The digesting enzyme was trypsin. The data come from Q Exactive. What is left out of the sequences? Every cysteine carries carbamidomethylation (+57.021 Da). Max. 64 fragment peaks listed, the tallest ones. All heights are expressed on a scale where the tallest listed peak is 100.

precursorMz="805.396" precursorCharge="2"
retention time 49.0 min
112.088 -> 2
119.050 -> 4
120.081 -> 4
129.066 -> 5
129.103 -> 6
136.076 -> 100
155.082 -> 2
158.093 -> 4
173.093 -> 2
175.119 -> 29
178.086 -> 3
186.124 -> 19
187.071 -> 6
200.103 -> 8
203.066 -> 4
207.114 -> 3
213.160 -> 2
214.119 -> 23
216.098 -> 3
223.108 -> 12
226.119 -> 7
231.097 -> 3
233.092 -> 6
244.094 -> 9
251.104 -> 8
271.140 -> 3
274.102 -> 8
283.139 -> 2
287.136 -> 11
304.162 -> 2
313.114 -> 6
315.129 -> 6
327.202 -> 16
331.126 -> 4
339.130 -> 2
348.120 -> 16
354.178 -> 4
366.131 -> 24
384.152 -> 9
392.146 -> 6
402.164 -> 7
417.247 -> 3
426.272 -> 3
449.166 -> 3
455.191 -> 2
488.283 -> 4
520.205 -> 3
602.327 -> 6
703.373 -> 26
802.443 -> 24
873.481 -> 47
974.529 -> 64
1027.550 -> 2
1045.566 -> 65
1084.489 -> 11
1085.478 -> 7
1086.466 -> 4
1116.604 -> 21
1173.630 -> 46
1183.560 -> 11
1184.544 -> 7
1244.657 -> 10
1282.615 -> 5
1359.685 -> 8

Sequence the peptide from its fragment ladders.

The precursor appears at m/z 805.396 with charge 2+; its neutral mass is 1608.777 Da.

y series, read from the C-terminus, starting from water plus a proton (19.018):
y1 175.119: +156.101 = R
y2 304.162: +129.043 = E
y3 417.247: +113.085 = L/I
y4 488.283: +71.036 = A
y5 602.327: +114.044 = N
y6 703.373: +101.046 = T
y7 802.443: +99.070 = V
y8 873.481: +71.038 = A
y9 974.529: +101.048 = T
y10 1045.566: +71.037 = A
y11 1116.604: +71.038 = A
y12 1173.630: +57.026 = G
y13 1244.657: +71.027 = A
y14 1359.685: +115.028 = D
Mass difference, last y ion to MH+: 250.10 = a gap, perhaps S + Y

b-ion series, N-terminus onward, starting at 1.007 (a proton):
b2 251.104: +250.097 = a gap, perhaps S + Y
b3 366.131: +115.027 = D

What the steps support is [250.097]DAGAATAVTNALER; they leave the rest open. Leu and Ile weigh the same, so both are written L.

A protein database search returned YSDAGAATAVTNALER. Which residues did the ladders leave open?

The gap of 250.097 is YS, calculated 250.095.
Its calculated mass is 1608.774 Da, and the precursor gives 1608.777.

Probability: 99%
What each peak is:
y1 +R 175.119
y2 +E 304.162
y3 +L 417.247
y4 +A 488.283
y5 +N 602.327
y6 +T 703.373
y7 +V 802.443
y8 +A 873.481
y9 +T 974.529
y10 +A 1045.566
y11 +A 1116.604
y12 +G 1173.630
y13 +A 1244.657
y14 +D 1359.685
b2 +YS 251.104
b3 +D 366.131
y1-NH3 158.093
y2-NH3 287.136
y10-H2O 1027.550
b2-H2O 233.092
b3-H2O 348.120
a2 223.108
internal-AG 129.066
internal-AT-H2O 155.082
internal-AT 173.093
internal-DA 187.071
internal-AGA 200.103
internal-SD 203.066
internal-TN 216.098
internal-DAG 244.094
internal-AGAA 271.140
internal-SDA 274.102
internal-DAGA 315.129
internal-SDAG 331.126
immonium R-NH3 112.088
immonium Y 136.076
Likely co-fragmented peptide: NVLVVGCSGGYGLASR, 2+, precursor 804.91. Ions: b2 214.119, b3 327.202, b4 426.272, y11 1084.489, y12 1183.560